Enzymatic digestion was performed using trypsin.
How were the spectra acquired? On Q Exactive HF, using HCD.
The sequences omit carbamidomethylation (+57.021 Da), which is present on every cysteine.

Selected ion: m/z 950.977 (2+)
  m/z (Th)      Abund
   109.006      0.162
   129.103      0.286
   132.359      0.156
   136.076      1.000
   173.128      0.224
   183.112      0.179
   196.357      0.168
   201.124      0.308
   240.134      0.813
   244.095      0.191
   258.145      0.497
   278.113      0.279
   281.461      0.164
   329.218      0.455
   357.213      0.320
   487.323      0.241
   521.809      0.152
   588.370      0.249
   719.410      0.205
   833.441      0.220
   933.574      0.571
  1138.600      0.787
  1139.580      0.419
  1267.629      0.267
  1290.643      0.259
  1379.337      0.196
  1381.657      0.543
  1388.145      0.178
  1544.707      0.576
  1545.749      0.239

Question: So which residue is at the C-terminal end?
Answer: It is lysine (K).

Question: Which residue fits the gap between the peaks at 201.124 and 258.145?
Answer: The gap equals 57.021 and corresponds to glycine (G), which has a residue mass of 57.021.

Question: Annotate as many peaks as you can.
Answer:
ion	m/z
y5	487.323
y6	588.370
y7	719.410
y8	833.441
y11	1138.600
y12	1267.629
y13	1381.657
b2	201.124
b3	258.145
b4	357.213
y1-H2O	129.103
b2-H2O	183.112
b3-H2O	240.134
a2	173.128
a4	329.218
internal YN	278.113
imm. Y	136.076

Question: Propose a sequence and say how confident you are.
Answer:
1. VTGVYNEGTFNMTGGLLK	confident